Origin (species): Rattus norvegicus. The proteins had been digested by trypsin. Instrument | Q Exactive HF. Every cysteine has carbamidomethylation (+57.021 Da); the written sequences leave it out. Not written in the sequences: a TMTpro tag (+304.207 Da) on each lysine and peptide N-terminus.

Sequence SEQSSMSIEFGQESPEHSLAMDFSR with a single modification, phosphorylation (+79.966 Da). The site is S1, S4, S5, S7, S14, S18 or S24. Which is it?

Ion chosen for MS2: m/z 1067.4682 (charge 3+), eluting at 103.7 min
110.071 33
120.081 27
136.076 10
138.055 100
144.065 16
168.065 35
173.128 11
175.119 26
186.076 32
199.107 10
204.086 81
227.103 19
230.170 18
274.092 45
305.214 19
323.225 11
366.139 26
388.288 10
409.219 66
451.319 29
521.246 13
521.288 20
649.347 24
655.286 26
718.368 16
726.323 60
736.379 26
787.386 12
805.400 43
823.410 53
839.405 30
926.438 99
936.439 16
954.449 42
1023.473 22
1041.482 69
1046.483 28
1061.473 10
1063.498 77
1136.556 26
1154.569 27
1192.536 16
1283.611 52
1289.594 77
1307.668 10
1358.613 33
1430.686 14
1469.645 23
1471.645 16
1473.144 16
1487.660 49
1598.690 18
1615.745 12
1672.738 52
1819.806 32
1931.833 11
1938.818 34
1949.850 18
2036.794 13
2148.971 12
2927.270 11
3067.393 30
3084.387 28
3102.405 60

S14 is the modified position, so the peptide reads SEQSSMSIEFGQES[+79.9663]PEHSLAMDFSR. y8 at 926.438, y9 at 1063.498 and y11 at 1289.594 will fit S14 but will not fit S18. ion(s): b7 at 1041.482, b8 at 1154.569 and b9 at 1283.611 | fits: S14 | does not fit: S7. b5 at 823.410, b7 at 1041.482 and b9 at 1283.611 will fit S14 but will not fit S5.

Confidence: very strong
Ions assigned: 175.119 = y1 +R, 409.219 = y3 +FS, 655.286 = y5 +MD, 726.323 = y6 +A, 839.405 = y7 +L, 926.438 = y8 +S, 1063.498 = y9 +H, 1192.536 = y10 +E, 1289.594 = y11 +P, 521.288 = b2 +SE, 649.347 = b3 +Q, 736.379 = b4 +S, 823.410 = b5 +S, 954.449 = b6 +M, 1041.482 = b7 +S, 1154.569 = b8 +I, 1283.611 = b9 +E, 1430.686 = b10 +F, 1615.745 = b12 +GQ, 1358.613 = y12-H3PO4, 1487.660 = y13-H3PO4, 1672.738 = y15-H3PO4, 1819.806 = y16-H3PO4, 2148.971 = y19-H3PO4, 718.368 = b4-H2O, 805.400 = b5-H2O, 936.439 = b6-H2O, 1023.473 = b7-H2O, 1136.556 = b8-H2O, 199.107 = internal-PE-CO, 227.103 = internal-PE, 110.071 = imm. H, 120.081 = imm. F, 305.214 = intact tag